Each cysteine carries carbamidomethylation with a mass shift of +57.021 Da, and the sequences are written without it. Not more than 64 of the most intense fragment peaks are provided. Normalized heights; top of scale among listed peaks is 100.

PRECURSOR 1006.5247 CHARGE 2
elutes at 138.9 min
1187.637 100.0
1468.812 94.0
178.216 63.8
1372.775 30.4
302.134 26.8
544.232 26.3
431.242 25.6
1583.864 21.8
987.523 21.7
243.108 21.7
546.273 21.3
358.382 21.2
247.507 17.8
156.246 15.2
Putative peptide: SDVQNPAISITENVLHFK
Estimated probability: 90%
Elemental formula: C89H142N24O29 | Share of listed intensity explained: 62% | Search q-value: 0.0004 | Protein: Very-long-chain (3R)-3-hydroxyacyl-CoA dehydratase 3 (HACD3, Q9P035)
Annotation: 243.11 -> QN internal, 302.13 -> b3, 431.24 -> y3, 544.23 -> b5, 987.52 -> y8, 1187.64 -> y10, 1468.81 -> y13

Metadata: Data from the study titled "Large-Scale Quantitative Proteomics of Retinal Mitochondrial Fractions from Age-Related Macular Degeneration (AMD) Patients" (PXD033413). In terms of species, the sample is from Homo sapiens. Sample conditions: material: retinal pigment epithelium, organelle-enriched fraction; clinical group: early AMD (Minnesota Grading System stage 2). Enzyme: trypsin. Measurements were performed with Orbitrap Fusion Lumos as the instrument.